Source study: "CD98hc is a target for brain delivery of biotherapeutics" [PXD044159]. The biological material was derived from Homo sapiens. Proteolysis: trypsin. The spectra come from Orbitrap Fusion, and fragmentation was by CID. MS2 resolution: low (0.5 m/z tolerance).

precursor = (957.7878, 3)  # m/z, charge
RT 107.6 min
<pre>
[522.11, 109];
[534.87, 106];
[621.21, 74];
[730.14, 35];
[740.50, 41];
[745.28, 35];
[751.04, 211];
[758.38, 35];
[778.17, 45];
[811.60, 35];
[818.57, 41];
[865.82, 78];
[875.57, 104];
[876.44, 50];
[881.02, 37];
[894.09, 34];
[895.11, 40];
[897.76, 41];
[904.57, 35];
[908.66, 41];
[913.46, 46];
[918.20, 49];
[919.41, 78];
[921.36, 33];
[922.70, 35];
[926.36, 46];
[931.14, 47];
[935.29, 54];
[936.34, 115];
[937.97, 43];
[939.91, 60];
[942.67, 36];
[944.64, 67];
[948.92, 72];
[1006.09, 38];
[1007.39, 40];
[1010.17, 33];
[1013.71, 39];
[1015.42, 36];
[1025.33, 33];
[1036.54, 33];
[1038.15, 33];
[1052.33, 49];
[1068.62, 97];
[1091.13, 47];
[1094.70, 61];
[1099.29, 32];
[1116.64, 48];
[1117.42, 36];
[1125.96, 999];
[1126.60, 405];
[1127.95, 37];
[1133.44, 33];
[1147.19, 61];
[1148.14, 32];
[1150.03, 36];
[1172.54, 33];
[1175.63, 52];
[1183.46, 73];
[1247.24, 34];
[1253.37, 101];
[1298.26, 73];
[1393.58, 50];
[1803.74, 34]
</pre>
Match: DDQYVPQC[+57.0215]DDLGHFIPLQC[+57.0215]HGK[+229.1629]
Probability: 0.90
Competing matches: none
Theoretical neutral mass: 2870.3319 Da | Precursor error: +3.4 ppm | Cleavages seen: 6 of 21 | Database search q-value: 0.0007 | Observed mass: 2870.342 Da
Peak identities: 522.11 b4 | 534.87 y7²⁺ | 621.21 b5 | 751.04 y17³⁺ | 818.57 y12²⁺ | 1007.39 b17²⁺ | 1013.71 y15²⁺ | 1068.62 y7 | 1125.96 y17²⁺ | 1175.63 y18²⁺ | 1803.74 b15